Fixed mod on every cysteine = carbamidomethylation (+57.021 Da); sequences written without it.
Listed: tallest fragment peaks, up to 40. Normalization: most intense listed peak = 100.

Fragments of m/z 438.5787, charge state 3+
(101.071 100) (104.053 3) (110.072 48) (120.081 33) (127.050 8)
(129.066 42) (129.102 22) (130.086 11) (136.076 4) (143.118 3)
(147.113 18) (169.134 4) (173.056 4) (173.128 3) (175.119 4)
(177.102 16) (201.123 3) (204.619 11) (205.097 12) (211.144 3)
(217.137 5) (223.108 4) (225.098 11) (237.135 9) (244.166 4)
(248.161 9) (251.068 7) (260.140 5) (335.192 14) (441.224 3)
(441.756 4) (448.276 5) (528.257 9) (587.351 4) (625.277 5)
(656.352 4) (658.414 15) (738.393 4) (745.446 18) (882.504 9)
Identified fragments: a_2 = 101.071 | Imm-H = 110.072 | Imm-F = 120.081 | b_2 = 129.066 | y_1-H2O = 129.102 | y_1-NH3 = 130.086 | y_1 = 147.113 | LS-CO internal = 173.128 | GF-CO internal = 177.102 | LS internal = 201.123 | GF internal = 205.097 | PL internal = 211.144 | HS internal = 225.098 | VH internal = 237.135 | y_2 = 248.161 | y_3 = 335.192 | GFVH internal = 441.224 | y_8^2+ = 441.756 | y_4 = 448.276 | y_6 = 658.414 | y_7 = 745.446 | y_8 = 882.504
Possible sequences:
  GAGFVHSPLLSTK [high]
Modified residues: none
Formula: C60H96N16O17
Matched intensity: 82%
Observed mass: 1312.714 Da

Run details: Proteolysis: trypsin. Analysis was carried out on Q Exactive.